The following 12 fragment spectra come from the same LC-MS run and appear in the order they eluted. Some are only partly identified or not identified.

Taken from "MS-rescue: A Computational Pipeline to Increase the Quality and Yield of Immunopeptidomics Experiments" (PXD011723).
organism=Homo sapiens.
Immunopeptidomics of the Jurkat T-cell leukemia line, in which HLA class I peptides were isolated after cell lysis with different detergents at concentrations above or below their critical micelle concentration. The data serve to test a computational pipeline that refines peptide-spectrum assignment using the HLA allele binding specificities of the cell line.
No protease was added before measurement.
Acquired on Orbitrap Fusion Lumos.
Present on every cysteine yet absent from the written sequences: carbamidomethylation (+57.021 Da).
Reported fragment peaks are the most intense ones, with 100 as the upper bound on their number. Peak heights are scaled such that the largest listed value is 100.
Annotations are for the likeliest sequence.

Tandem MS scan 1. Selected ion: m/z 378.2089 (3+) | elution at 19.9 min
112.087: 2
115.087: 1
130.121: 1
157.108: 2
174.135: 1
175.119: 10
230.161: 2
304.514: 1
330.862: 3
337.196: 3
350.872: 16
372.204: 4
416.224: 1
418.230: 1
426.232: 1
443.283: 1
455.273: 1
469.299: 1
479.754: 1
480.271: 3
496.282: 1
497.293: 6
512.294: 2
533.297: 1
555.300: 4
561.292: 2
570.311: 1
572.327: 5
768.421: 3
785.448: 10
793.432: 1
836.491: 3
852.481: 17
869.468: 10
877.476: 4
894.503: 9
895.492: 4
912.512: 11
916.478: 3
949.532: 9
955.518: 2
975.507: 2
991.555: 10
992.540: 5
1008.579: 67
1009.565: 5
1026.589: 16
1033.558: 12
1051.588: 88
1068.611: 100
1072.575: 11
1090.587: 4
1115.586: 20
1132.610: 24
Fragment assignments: nothing assigned
Putative peptide: unidentified

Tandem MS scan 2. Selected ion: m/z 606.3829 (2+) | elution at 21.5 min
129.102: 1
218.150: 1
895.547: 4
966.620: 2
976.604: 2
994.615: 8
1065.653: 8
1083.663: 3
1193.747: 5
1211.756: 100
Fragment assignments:
| m/z | ion |
|---|---|
| 218.150 | y2 +AK |
| 1083.663 | y10 |
| 895.547 | b8 |
| 994.615 | b9 +V |
| 1065.653 | b10 +A |
| 129.102 | y1-H2O |
| 976.604 | b9-H2O |
| 966.620 | a9 |
| 1211.756 | precursor |
Putative peptide: KVRGQTPKVAK
Assignment confidence: 90%
Modified residues: none
Formula: C53H98N18O14
Precursor mass error: +0.2 ppm
Source protein: Ubiquitin-like FUBI-ribosomal protein eS30 fusion protein (FAU, P62861)
Position in protein: 85-95
Residues whose order the peaks leave open: V2-K8

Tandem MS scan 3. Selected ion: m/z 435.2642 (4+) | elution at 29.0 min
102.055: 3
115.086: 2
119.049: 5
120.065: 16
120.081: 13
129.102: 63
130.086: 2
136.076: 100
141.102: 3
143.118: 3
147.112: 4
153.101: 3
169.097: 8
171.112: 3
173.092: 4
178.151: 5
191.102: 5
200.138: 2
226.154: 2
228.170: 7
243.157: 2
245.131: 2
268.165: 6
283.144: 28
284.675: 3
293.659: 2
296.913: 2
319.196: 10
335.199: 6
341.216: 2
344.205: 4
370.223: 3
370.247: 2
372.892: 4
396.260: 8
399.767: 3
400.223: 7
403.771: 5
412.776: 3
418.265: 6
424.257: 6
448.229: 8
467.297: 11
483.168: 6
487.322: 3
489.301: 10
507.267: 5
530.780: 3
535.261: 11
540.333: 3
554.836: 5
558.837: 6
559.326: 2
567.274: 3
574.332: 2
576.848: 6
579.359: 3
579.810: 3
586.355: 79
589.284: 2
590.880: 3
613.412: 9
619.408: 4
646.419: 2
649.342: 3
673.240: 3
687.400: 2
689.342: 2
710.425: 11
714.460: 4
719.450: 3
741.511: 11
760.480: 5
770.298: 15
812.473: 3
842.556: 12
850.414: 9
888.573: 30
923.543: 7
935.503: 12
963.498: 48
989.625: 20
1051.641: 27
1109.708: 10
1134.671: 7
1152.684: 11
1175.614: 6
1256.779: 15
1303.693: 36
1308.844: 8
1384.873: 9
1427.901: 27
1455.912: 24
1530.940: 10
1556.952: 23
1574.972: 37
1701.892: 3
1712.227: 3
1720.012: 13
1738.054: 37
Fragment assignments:
| m/z | ion |
|---|---|
| 120.065 | y1 +T |
| 191.102 | y2 +A |
| 319.196 | y3 +K |
| 418.265 | y4 +V |
| 489.301 | y5 +A |
| 586.355 | y6 +P |
| 687.400 | y7 +T |
| 344.205 | y7²⁺ |
| 1427.901 | y13 |
| 714.460 | y13²⁺ |
| 1574.972 | y14 +F |
| 923.543 | b7 |
| 1051.641 | b8 +K |
| 1152.684 | b9 +T |
| 576.848 | b9²⁺ |
| 710.425 | b12²⁺ +PAV |
| 540.333 | b14³⁺ +KA |
| 102.055 | y1-H2O |
| 173.092 | y2-H2O |
| 284.675 | y6-H2O²⁺ |
| 335.199 | y7-H2O²⁺ |
| 1556.952 | y14-H2O |
| 1134.671 | b9-H2O |
| 283.144 | a2 |
| 141.102 | int. PA-CO |
| 143.118 | int. AV-CO |
| 169.097 | int. PA |
| 171.112 | int. AV |
| 200.138 | int. KA |
| 228.170 | int. VK |
| 268.165 | int. PAV |
| 370.247 | int. AVKA |
| 396.260 | int. PAVK |
| 467.297 | int. PAVKA |
| 120.081 | imm. F |
| 136.076 | imm. Y |
Putative peptide: YFKLRSKKTPAVKAT
Assignment confidence: 98%
Modified residues: none
Formula: C81H136N22O20
Precursor mass error: -1.4 ppm
Source protein: ATP synthase F(0) complex subunit k, mitochondrial (ATP5MK, Q96IX5)
Position in protein: 44-58
Residues whose order the peaks leave open: K3-K7

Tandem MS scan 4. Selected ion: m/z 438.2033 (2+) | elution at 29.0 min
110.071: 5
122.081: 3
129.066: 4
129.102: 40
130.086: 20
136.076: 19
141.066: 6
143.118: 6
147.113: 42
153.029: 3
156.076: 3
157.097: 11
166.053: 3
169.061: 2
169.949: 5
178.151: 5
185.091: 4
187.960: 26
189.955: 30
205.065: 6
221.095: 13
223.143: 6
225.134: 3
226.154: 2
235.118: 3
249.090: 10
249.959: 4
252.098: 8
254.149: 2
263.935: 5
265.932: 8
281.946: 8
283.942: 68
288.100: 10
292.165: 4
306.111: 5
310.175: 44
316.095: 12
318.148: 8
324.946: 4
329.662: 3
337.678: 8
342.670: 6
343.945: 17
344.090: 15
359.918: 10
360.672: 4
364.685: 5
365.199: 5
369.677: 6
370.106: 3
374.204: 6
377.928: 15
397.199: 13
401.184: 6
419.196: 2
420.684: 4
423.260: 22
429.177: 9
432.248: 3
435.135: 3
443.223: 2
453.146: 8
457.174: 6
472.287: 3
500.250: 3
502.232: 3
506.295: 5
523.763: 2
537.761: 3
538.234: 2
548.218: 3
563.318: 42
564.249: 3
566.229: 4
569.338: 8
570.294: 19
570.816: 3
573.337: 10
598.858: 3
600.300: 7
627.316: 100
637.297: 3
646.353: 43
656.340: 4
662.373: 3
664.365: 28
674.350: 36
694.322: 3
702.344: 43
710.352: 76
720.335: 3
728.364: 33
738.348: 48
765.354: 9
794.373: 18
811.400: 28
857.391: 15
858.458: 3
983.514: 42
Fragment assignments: nothing assigned
Putative peptide: unknown

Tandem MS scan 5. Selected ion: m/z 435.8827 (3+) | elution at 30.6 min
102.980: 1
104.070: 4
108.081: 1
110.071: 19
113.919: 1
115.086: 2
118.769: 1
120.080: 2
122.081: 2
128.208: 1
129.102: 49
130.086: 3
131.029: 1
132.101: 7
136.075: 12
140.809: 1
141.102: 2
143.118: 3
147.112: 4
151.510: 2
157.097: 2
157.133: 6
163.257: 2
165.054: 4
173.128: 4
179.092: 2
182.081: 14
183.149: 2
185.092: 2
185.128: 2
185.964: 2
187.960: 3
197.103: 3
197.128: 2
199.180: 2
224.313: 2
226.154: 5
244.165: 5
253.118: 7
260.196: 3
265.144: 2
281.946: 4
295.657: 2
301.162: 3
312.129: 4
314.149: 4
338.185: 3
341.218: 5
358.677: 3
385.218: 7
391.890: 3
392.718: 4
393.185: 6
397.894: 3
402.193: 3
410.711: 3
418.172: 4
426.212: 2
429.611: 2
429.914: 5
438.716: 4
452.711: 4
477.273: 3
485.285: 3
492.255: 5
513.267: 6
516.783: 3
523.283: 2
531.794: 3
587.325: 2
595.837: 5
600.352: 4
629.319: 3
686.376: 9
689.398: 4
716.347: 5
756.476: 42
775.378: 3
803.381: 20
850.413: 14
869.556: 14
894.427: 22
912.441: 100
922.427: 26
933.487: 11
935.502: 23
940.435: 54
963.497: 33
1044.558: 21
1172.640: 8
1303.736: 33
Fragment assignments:
| m/z | ion |
|---|---|
| 182.081 | y1 +Y |
| 253.118 | y2 +A |
| 492.255 | b4 |
| 629.319 | b5 +H |
| 716.347 | b6 +S |
| 358.677 | b6²⁺ |
| 803.381 | b7 +S |
| 402.193 | b7²⁺ |
| 940.435 | b8 +H |
| 393.185 | b7-H2O²⁺ |
| 922.427 | b8-H2O |
| 912.441 | a8 |
| 312.129 | int. SHS |
| 338.185 | int. SHL |
| 110.071 | imm. H |
| 120.080 | imm. F |
| 136.075 | imm. Y |
Putative peptide: RTFSHSSHLAY
Assignment confidence: 99%
Modified residues: none
Formula: C58H84N18O17
Precursor mass error: +0.1 ppm
Source protein: Zinc finger protein 445 (ZNF445, P59923)
Position in protein: 492-502
Residues whose order the peaks leave open: R1-S4

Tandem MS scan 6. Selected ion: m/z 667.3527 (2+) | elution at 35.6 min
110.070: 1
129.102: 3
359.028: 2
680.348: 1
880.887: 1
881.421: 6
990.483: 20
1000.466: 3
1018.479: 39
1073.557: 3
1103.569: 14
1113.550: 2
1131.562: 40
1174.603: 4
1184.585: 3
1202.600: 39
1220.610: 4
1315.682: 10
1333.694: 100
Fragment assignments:
| m/z | ion |
|---|---|
| 680.348 | b7 |
| 881.421 | b10 +GSG |
| 1018.479 | b11 +H |
| 1131.562 | b12 +L |
| 1202.600 | b13 +A |
| 1000.466 | b11-H2O |
| 1113.550 | b12-H2O |
| 1184.585 | b13-H2O |
| 990.483 | a11 |
| 1103.569 | a12 |
| 1174.603 | a13 |
| 1333.694 | precursor |
| 110.070 | imm. H |
Putative peptide: SPRGPGQGSGHLAI
Assignment confidence: 90%
Modified residues: none
Formula: C56H92N20O18
Precursor mass error: +0.7 ppm
Source protein: Arf-GAP with coiled-coil, ANK repeat and PH domain-containing protein 1 (ACAP1, Q15027)
Position in protein: 371-384
Residues whose order the peaks leave open: S1-Q7, G8-G10

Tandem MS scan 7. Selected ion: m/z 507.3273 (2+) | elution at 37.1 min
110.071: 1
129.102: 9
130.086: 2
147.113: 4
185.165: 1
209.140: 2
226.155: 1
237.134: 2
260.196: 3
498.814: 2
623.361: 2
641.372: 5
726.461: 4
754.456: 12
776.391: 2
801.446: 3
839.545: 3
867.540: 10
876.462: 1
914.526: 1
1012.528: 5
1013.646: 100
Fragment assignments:
| m/z | ion |
|---|---|
| 147.113 | y1 +K |
| 260.196 | y2 +L |
| 641.372 | b6 |
| 754.456 | b7 +I |
| 867.540 | b8 +L |
| 129.102 | y1-H2O |
| 130.086 | y1-NH3 |
| 623.361 | b6-H2O |
| 726.461 | a7 |
| 839.545 | a8 |
| 498.814 | precursor-NH3²⁺ |
| 1013.646 | precursor |
Putative peptide: RLVQGSILK
Assignment confidence: 90%
Modified residues: none
Formula: C45H84N14O12
Precursor mass error: +0.7 ppm
Source protein: Proliferating cell nuclear antigen (PCNA, P12004)
Position in protein: 5-13
Residues whose order the peaks leave open: R1-S6

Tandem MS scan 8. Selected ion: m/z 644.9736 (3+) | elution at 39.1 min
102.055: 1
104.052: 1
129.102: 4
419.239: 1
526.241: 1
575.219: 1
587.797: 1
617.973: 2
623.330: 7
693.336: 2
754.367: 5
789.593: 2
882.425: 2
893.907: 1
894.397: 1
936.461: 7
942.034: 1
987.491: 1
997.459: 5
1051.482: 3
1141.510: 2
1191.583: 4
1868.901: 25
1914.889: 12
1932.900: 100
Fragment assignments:
| m/z | ion |
|---|---|
| 693.336 | y5 |
| 936.461 | y8 +GSV |
| 1051.482 | y9 +D |
| 526.241 | y9²⁺ |
| 419.239 | b3 +RVY |
| 623.330 | b5 +FG |
| 754.367 | b6 +M |
| 882.425 | b7 +Q |
| 997.459 | b8 +D |
| 1141.510 | b10 +GS |
| 893.907 | b15²⁺ |
| 129.102 | y1-H2O |
| 987.491 | y9-CH4SO |
| 1932.900 | precursor |
| 102.055 | imm. E |
| 104.052 | imm. M |
Putative peptide: RVYFGMQDGSVNM[Oxidation]REK
Assignment confidence: 99%
Modified residues: oxidation on M13
Formula: C81H129N25O26S2
Precursor mass error: +0.4 ppm
Source protein: Ribose-5-phosphate isomerase (RPIA, P49247)
Position in protein: 293-308
Residues whose order the peaks leave open: R1-Y3, F4-G5, G9-S10, N12-E15

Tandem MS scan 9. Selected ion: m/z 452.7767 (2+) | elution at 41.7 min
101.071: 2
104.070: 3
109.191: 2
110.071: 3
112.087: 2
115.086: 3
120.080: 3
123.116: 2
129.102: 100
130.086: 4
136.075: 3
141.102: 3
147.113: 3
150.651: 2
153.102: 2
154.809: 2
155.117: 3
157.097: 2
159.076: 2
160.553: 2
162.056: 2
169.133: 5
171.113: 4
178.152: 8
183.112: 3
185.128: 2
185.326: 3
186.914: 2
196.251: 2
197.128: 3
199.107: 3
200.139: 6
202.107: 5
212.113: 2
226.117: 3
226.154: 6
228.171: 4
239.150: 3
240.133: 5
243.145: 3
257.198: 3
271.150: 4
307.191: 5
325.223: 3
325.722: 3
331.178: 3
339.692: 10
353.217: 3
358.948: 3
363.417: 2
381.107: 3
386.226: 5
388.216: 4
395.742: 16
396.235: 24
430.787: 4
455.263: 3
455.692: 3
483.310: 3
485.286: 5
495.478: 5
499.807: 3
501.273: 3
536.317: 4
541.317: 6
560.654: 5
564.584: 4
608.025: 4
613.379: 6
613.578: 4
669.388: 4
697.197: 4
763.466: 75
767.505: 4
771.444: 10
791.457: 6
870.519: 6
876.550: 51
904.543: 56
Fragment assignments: nothing assigned
Putative peptide: no peptide assigned

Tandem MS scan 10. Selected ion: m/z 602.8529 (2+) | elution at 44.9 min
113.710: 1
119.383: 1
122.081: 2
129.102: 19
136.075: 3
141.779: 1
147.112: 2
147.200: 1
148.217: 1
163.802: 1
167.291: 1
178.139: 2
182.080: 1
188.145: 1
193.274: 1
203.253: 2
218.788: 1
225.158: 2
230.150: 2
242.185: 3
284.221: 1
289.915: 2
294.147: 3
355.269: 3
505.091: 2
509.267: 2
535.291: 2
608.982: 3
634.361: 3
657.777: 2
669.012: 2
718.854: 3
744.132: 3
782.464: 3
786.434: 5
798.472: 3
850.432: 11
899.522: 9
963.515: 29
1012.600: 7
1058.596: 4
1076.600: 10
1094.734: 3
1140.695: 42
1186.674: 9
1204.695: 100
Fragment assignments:
| m/z | ion |
|---|---|
| 147.112 | y1 +K |
| 294.147 | y2 +M[Oxidation] |
| 535.291 | y4 +QL |
| 634.361 | y5 +V |
| 850.432 | y7 +TD |
| 963.515 | y8 +L |
| 1076.600 | y9 +L |
| 242.185 | b2 +KL |
| 355.269 | b3 +L |
| 798.472 | b7 |
| 1058.596 | b9 +LM[Oxidation] |
| 129.102 | y1-H2O |
| 230.150 | y2-CH4SO |
| 786.434 | y7-CH4SO |
| 899.522 | y8-CH4SO |
| 1012.600 | y9-CH4SO |
| 225.158 | b2-NH3 |
| 1204.695 | precursor |
Putative peptide: KLLTDVQLM[Oxidation]K
Assignment confidence: 99%
Modified residues: oxidation on M9
Formula: C53H97N13O16S
Precursor mass error: +1.3 ppm
Source protein: Heat shock factor protein 1 (HSF1, Q00613)
Position in protein: 139-148
Residues whose order the peaks leave open: T4-D5

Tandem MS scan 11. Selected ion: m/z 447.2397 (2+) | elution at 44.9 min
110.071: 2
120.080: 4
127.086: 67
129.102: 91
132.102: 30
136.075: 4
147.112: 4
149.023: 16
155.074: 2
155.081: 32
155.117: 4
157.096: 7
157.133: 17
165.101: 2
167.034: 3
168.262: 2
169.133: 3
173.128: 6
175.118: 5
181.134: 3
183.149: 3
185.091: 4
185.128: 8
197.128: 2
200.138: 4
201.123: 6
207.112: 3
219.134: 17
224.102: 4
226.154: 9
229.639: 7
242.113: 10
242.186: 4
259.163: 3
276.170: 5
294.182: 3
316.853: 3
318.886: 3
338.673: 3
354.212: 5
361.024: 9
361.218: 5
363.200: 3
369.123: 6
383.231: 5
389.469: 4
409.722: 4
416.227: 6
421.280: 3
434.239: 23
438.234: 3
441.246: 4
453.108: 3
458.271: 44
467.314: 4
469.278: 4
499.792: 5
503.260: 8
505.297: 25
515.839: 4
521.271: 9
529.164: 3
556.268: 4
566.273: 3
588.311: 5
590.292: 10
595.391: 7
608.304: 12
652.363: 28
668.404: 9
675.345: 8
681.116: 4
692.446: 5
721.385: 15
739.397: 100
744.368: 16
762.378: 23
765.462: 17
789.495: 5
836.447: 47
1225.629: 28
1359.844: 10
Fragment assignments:
| m/z | ion |
|---|---|
| 132.102 | y1 +L |
| 219.134 | y2 +S |
| 505.297 | y5 +KAS |
| 652.363 | y6 +F |
| 739.397 | y7 +S |
| 836.447 | y8 +P |
| 155.081 | b2 +GP |
| 242.113 | b3 +S |
| 588.311 | b6 +FKA |
| 675.345 | b7 +S |
| 762.378 | b8 +S |
| 201.123 | y2-H2O |
| 721.385 | y7-H2O |
| 409.722 | y8-H2O²⁺ |
| 224.102 | b3-H2O |
| 744.368 | b8-H2O |
| 127.086 | a2 |
| 438.234 | precursor-H2O²⁺ |
| 157.096 | int. PS-CO |
| 185.091 | int. PS |
| 200.138 | int. KA |
| 276.170 | int. FK |
| 363.200 | int. SFK |
| 434.239 | int. SFKA |
| 120.080 | imm. F |
Putative peptide: GPSFKASSL
Assignment confidence: 99%
Modified residues: none
Formula: C40H64N10O13
Precursor mass error: -0.7 ppm
Source protein: Inositol polyphosphate-4-phosphatase type I A (INPP4A, Q96PE3)
Position in protein: 317-325
Residues whose order the peaks leave open: K5-A6

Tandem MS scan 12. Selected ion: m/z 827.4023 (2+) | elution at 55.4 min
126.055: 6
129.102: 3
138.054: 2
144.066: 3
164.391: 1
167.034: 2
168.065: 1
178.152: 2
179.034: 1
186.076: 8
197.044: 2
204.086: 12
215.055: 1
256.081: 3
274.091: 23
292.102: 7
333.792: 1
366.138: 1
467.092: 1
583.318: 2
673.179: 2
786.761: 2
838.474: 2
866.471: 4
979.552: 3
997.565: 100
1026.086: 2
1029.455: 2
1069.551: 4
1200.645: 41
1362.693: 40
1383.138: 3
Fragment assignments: nothing assigned
Putative peptide: no peptide assigned